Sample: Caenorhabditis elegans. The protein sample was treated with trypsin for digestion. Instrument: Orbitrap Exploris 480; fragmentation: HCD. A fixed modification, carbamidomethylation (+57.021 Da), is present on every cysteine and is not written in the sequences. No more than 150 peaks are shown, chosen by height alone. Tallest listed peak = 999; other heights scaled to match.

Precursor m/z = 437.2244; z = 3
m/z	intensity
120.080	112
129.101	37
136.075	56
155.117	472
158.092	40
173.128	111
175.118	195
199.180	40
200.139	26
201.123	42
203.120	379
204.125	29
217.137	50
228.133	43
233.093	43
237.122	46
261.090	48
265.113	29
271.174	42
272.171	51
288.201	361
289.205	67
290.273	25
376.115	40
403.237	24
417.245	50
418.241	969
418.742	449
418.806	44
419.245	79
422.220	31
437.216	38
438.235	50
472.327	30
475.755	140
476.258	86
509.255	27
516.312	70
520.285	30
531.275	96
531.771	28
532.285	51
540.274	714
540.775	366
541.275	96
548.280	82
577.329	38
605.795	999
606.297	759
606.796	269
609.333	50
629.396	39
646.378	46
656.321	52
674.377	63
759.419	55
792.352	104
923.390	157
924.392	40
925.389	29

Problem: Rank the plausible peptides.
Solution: VMEDYRVEIR (confident)

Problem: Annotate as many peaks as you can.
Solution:
175.118  y1
288.201  y2
417.245  y3
516.312  y4
418.241  y6++
475.755  y7++
540.274  y8++
605.795  y9++
158.092  y1-NH3
271.174  y2-NH3
531.275  y8-H2O++
203.120  a2
233.093  int. ME-CO
261.090  int. ME
376.115  int. MED
548.280  int. YRVE
136.075  Y immonium
204.125  a2 13C
289.205  y2 13C
418.742  y6++ 13C
419.245  y6++ 13C2
476.258  y7++ 13C
531.771  y8-H2O++ 13C
540.775  y8++ 13C
541.275  y8++ 13C2
606.297  y9++ 13C
606.796  y9++ 13C2

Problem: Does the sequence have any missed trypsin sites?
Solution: 1; cleavage was missed after R6.